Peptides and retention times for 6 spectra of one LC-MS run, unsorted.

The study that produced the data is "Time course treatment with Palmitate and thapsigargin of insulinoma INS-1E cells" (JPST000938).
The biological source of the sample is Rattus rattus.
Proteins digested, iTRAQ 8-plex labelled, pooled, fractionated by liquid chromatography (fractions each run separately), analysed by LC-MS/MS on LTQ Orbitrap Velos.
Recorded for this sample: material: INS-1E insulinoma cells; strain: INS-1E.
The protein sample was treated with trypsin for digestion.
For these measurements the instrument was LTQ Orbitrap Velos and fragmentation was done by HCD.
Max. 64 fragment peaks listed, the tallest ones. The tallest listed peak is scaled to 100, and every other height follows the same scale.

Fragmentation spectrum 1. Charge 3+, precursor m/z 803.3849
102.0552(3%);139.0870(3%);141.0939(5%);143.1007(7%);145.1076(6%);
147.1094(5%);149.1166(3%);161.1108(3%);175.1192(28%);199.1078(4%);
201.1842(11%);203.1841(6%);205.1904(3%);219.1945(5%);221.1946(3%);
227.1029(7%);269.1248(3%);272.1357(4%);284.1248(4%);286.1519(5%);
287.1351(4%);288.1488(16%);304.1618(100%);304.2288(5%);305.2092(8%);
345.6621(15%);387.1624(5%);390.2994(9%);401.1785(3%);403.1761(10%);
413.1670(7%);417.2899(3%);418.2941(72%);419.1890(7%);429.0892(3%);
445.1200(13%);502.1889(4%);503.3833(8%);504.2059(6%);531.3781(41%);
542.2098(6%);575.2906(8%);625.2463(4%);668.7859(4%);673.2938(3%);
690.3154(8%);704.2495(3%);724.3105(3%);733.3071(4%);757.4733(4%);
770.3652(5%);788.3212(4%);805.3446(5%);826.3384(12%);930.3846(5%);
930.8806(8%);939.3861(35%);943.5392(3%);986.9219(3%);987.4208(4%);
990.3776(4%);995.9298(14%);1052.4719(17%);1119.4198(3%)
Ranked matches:
1. (itraq8)-LLPEGEETVESDDDRDER, high, 99%
Assigned peaks: imm(E) = 102.0552, y1 = 175.1192, internal PE-CO = 199.1078, internal PE = 227.1029, internal DR = 272.1357, internal PEG = 284.1248, y2-H2O = 286.1519, y2-NH3 = 287.1351, y4++ = 288.1488, y2 = 304.1618, intact tag = 305.2092, y5++ = 345.6621, internal DDR = 387.1624, a1 = 390.2994, y3-H2O = 401.1785, y6++ = 403.1761, internal PEGE = 413.1670, b1 = 418.2941, y3 = 419.1890, internal DDDR = 502.1889, a2 = 503.3833, y8++ = 504.2059, b2 = 531.3781, internal PEGEE = 542.2098, y4 = 575.2906, y11++ = 668.7859, y5-NH3 = 673.2938, y5 = 690.3154, y12++ = 733.3071, b4 = 757.4733, y6-NH3 = 788.3212, y6 = 805.3446, y14++ = 826.3384, y16-H2O++ = 930.3846, y16-NH3++ = 930.8806, y16++ = 939.3861, b6 = 943.5392, y17-H2O++ = 986.9219, y17-NH3++ = 987.4208, y8-NH3 = 990.3776, y17++ = 995.9298, y9-NH3 = 1119.4198
Recorded at 36.3 min

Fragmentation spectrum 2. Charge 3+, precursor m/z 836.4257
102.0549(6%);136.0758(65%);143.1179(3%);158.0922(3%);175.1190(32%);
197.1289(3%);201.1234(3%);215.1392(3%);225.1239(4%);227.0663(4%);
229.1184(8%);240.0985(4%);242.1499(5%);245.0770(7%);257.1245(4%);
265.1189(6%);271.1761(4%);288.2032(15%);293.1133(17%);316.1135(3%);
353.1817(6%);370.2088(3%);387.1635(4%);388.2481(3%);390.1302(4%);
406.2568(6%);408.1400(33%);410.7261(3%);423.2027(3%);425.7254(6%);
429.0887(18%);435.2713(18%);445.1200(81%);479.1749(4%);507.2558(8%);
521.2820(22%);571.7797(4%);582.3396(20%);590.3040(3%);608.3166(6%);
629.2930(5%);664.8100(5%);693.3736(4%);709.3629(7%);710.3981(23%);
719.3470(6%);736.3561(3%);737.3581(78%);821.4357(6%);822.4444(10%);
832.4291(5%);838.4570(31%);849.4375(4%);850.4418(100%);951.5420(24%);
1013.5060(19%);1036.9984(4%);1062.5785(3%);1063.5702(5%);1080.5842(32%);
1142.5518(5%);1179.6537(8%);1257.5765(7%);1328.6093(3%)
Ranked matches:
1. (itraq8)-TDSEIYEDAVELQQFFIR, high, 99%
Assigned peaks: imm(E) = 102.0549, imm(Y) = 136.0758, y1-NH3 = 158.0922, y1 = 175.1190, internal VE-CO = 201.1234, internal ED-H2O = 227.0663, internal VE = 229.1184, internal LQ = 242.1499, internal ED = 245.0770, internal QQ = 257.1245, internal YE-CO = 265.1189, y2-NH3 = 271.1761, y2 = 288.2032, internal YE = 293.1133, internal EDA = 316.1135, internal LQQ = 370.2088, internal YED-H2O = 390.1302, b1 = 406.2568, internal YED = 408.1400, internal QFF = 423.2027, y3 = 435.2713, internal YEDA = 479.1749, b2 = 521.2820, y4 = 582.3396, b3-H2O = 590.3040, b3 = 608.3166, y5-NH3 = 693.3736, a4 = 709.3629, y5 = 710.3981, b4-H2O = 719.3470, b4 = 737.3581, y6-NH3 = 821.4357, a5 = 822.4444, b5-H2O = 832.4291, y6 = 838.4570, b5 = 850.4418, y7 = 951.5420, b6 = 1013.5060, y8-H2O = 1062.5785, y8 = 1080.5842, b7 = 1142.5518, y9 = 1179.6537, b8 = 1257.5765, b9 = 1328.6093
Recorded at 58.7 min

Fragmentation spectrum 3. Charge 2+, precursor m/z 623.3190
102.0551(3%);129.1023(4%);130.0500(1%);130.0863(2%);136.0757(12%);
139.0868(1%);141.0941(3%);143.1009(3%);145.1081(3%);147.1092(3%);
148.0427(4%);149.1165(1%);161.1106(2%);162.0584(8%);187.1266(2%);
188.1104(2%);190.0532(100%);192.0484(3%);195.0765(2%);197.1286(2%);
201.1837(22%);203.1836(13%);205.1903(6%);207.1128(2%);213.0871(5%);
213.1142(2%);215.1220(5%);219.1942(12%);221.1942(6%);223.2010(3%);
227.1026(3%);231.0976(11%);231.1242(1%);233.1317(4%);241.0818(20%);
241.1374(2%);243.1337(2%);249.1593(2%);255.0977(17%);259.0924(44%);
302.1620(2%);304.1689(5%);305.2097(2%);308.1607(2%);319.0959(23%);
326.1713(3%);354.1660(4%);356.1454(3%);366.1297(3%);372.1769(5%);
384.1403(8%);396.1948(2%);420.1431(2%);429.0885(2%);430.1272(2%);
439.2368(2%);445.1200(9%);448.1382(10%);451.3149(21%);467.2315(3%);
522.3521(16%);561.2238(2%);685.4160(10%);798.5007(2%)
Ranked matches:
1. (ac)-M(ox)EEIYAK(itraq8), high, 99%
Assigned peaks: imm(E) = 102.0551, imm(Y) = 136.0757, a1 = 162.0584, b1 = 190.0532, internal EE-CO = 231.0976, internal EE-H2O = 241.0818, internal EI = 243.1337, b2-CH4SO = 255.0977, internal EE = 259.0924, intact tag = 305.2097, b2 = 319.0959, internal EEI-H2O = 354.1660, internal EEI = 372.1769, b3-CH4SO = 384.1403, a3 = 420.1431, b3-H2O = 430.1272, b3 = 448.1382, y1 = 451.3149, y2 = 522.3521, b4 = 561.2238, y3 = 685.4160, y4 = 798.5007
Recorded at 32.6 min

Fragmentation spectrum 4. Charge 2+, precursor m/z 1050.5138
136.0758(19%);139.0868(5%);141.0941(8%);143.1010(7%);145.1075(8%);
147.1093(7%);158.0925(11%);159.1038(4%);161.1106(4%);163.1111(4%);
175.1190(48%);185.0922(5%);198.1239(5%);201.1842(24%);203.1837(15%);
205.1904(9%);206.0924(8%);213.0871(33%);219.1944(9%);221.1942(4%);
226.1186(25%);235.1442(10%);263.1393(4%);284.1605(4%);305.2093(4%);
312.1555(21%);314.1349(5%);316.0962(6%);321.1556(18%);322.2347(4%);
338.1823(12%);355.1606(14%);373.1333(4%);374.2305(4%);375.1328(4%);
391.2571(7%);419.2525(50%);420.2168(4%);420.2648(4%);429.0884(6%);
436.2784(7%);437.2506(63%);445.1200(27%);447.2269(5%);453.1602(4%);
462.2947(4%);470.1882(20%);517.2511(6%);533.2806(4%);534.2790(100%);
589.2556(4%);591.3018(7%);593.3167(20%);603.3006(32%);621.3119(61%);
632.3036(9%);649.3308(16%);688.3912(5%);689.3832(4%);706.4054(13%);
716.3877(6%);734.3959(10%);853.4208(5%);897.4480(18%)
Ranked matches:
1. (itraq8)-NDSIPQEDFTPDVYR, high, 99%
Assigned peaks: imm(Y) = 136.0758, y1-NH3 = 158.0925, y1 = 175.1190, internal PD-CO = 185.0922, internal PQ-CO = 198.1239, internal PD = 213.0871, internal PQ = 226.1186, internal VY-CO = 235.1442, internal VY = 263.1393, intact tag = 305.2093, internal PDV = 312.1555, internal TPD = 314.1349, y2-NH3 = 321.1556, y2 = 338.1823, internal PQE = 355.1606, internal QED = 373.1333, a1 = 391.2571, b1 = 419.2525, y3 = 437.2506, internal PQED = 470.1882, b2-NH3 = 517.2511, b2 = 534.2790, a3 = 593.3167, b3-H2O = 603.3006, b3 = 621.3119, y5-NH3 = 632.3036, y5 = 649.3308, a4 = 706.4054, b4-H2O = 716.3877, b4 = 734.3959, y7 = 897.4480
Recorded at 40.5 min

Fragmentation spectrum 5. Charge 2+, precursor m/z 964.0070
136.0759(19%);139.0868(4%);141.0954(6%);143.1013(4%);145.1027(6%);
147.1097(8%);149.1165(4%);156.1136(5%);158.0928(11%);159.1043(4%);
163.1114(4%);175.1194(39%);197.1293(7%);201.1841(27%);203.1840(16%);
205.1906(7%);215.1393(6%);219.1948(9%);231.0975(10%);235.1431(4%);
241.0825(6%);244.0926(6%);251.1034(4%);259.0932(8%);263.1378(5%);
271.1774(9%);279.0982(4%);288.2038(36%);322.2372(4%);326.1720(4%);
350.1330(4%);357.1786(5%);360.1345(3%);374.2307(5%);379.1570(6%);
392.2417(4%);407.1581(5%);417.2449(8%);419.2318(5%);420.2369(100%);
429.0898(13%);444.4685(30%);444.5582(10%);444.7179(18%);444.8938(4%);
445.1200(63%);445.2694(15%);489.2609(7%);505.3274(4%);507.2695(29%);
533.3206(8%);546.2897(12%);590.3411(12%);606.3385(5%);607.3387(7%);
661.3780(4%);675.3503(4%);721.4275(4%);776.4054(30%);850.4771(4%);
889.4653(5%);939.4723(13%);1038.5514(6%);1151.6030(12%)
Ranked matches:
1. (itraq8)-DLGADYVLTEEELR, fairly high, 90%
Assigned peaks: imm(Y) = 136.0759, y1-NH3 = 158.0928, y1 = 175.1194, internal LT-H2O = 197.1293, internal LT = 215.1393, internal TE = 231.0975, internal YV-CO = 235.1431, internal EE-H2O = 241.0825, internal GAD = 244.0926, internal DY-CO = 251.1034, internal EE = 259.0932, internal YV = 263.1378, y2-NH3 = 271.1774, internal DY = 279.0982, y2 = 288.2038, internal ADY = 350.1330, internal LGAD = 357.1786, internal TEE = 360.1345, a1 = 392.2417, internal GADY = 407.1581, y3 = 417.2449, b1 = 420.2369, a2 = 505.3274, b2 = 533.3206, y4 = 546.2897, b3 = 590.3411, b4 = 661.3780, b5 = 776.4054, y7 = 889.4653, b6 = 939.4723, b7 = 1038.5514, b8 = 1151.6030
Recorded at 44.2 min

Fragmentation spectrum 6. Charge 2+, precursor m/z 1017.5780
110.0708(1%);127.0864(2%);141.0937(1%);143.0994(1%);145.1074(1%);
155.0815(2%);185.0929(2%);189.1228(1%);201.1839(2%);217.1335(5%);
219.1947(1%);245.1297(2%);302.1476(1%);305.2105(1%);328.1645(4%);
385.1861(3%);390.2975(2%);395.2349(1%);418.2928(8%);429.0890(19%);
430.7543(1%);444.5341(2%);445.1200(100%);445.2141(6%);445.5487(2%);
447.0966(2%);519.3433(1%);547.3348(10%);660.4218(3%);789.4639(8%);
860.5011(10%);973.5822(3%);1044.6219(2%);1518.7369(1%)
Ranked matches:
1. (itraq8)-IEIEAIAVQGPFTTAGL, high, 99%
Assigned peaks: y2 = 189.1228, internal GPF = 302.1476, intact tag = 305.2105, a1 = 390.2975, b1 = 418.2928, a2 = 519.3433, b2 = 547.3348, b3 = 660.4218, b4 = 789.4639, b5 = 860.5011, b6 = 973.5822, b7 = 1044.6219
Recorded at 55.7 min